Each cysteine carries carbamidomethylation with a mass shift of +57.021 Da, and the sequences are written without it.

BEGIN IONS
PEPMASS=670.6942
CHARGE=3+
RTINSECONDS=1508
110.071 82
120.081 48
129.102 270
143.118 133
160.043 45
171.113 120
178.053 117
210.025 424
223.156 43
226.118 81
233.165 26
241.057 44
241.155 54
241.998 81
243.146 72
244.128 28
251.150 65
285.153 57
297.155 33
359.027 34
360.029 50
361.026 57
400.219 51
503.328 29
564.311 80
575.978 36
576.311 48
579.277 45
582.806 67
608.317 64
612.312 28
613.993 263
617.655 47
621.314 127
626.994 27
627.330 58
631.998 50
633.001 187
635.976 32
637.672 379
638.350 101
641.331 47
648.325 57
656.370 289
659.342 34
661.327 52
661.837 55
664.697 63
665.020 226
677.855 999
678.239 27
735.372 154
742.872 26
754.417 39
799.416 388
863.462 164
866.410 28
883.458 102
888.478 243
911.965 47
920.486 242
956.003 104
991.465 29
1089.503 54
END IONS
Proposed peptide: VANKKDLRSDEHVRTEL (prob. 0.99)
Mods: none | Error: -2.3 ppm | Matched intensity: 60% | Bonds covered: 9 of 16 | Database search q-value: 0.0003 | Precursor neutral mass: 2009.061 Da | Stretches of unproven order: R8-D10, H12-L17
Fragment matches: {"imm(H)": 110.071, "a2": 143.118, "b2": 171.113, "int NK": 243.146, "int KD": 244.128, "b3": 285.153, "b10++": 564.311, "y14+++": 575.978, "y14+++ isotope": 576.311, "y10-H2O++": 612.312, "y15+++": 613.993, "y10++": 621.314, "y16+++": 637.672, "b6": 656.370, "parent-H2O+++": 664.697, "parent-NH3+++": 665.020, "y11++": 677.855, "y12++": 735.372, "y6": 754.417, "y13++": 799.416, "y14++": 863.462, "y7": 883.458, "y15-NH3++": 911.965, "y15++": 920.486, "y16++": 956.003}

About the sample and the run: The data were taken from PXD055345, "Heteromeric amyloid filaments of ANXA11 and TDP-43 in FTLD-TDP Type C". The specimen is from Homo sapiens. Experimental condition: material: prefrontal cortex, sarkosyl-insoluble filament extract; clinical group: FTLD-TDP type C; extract: sarkosyl-insoluble, chymotrypsin digest; fraction: 1. The peptides result from digestion with chymotrypsin. Run on Q Exactive Plus, fragmented with HCD.